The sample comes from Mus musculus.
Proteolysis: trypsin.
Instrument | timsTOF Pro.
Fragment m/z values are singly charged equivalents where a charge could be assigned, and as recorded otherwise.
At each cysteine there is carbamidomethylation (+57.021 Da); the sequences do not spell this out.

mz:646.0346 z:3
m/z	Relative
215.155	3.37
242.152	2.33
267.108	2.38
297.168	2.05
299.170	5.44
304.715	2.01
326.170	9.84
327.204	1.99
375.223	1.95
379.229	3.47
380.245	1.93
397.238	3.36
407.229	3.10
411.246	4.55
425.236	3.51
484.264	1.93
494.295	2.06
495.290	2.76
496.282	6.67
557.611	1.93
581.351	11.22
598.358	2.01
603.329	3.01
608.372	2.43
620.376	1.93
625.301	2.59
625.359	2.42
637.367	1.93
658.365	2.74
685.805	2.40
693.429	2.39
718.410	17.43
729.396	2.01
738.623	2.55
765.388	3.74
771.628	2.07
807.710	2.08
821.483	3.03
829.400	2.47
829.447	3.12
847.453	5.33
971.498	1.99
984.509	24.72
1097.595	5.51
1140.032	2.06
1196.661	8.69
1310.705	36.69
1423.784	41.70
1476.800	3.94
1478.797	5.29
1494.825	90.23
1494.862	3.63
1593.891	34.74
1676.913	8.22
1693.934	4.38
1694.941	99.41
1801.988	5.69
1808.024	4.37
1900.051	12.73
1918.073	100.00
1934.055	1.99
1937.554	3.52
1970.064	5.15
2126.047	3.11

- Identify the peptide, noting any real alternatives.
  QITVAINVLHEHGIVHR (very strong)

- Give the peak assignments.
  b2 at 242.152, int. HE at 267.108, int. AIN at 299.170, b3-17 at 326.170, int. INV at 327.204, y3 at 411.246, b4-17 at 425.236, b5-18 at 495.290, y5 at 581.351, b6-18 at 608.372, y6 at 718.410, b8-18 at 821.483, y7-18 at 829.447, y7 at 847.453, y8 at 984.509, y9 at 1097.595, y10 at 1196.661, y11 at 1310.705, y12 at 1423.784, y13 at 1494.825, y14 at 1593.891, y15 at 1694.941, y16 at 1808.024

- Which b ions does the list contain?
  b2.